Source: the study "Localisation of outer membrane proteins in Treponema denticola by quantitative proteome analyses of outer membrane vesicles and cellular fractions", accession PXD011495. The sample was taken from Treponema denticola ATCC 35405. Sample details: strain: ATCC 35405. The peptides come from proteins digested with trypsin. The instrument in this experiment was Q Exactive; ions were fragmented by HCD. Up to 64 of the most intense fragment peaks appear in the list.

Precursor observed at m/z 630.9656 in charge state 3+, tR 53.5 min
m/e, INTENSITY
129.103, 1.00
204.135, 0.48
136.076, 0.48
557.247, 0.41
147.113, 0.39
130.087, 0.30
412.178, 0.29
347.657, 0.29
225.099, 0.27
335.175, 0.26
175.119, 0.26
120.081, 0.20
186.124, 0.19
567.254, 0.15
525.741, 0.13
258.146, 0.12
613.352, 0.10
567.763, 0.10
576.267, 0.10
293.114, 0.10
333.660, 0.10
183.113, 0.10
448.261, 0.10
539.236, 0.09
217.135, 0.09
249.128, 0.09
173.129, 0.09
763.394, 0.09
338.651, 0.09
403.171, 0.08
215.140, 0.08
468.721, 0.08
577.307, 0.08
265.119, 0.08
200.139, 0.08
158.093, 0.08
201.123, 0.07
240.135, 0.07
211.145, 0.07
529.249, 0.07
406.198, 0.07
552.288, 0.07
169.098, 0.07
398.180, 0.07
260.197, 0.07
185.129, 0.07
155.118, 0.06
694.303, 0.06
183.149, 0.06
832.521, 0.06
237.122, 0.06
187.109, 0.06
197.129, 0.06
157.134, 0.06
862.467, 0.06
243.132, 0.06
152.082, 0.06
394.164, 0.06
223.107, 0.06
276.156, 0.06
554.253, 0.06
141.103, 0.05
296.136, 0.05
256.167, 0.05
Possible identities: {"HSAFNHELNTYELMGK": "99%"}
Calculated monoisotopic mass: 1889.8730 Da
Intensity explained: 69%
Cleavages seen: 13 of 15
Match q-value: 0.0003
Taxon: Treponema denticola
Ion assignments:
y(1)+ 147.113
y(2)+ 204.135
y(3)+ 335.175
y(4)+ 448.261
y(5)+ 577.307
b(2)+ 225.099
b(3)+ 296.136
b(5)+ 557.247
b(6)+ 694.303
b(6)++ 347.657
b(7)++ 412.178
b(8)++ 468.721
b(9)++ 525.741
b(10)++ 576.267
y(1)-H2O+ 129.103
y(1)-NH3+ 130.087
y(2)-H2O+ 186.124
y(2)-NH3+ 187.109
b(5)-H2O+ 539.236
b(6)-H2O++ 338.651
b(7)-H2O++ 403.171
a(5)+ 529.249
internal EL-CO 215.140
internal TY-CO 237.122
internal EL 243.132
internal TY 265.119
internal YE 293.114
internal TYE 394.164
internal YEL 406.198
imm(F) 120.081
imm(Y) 136.076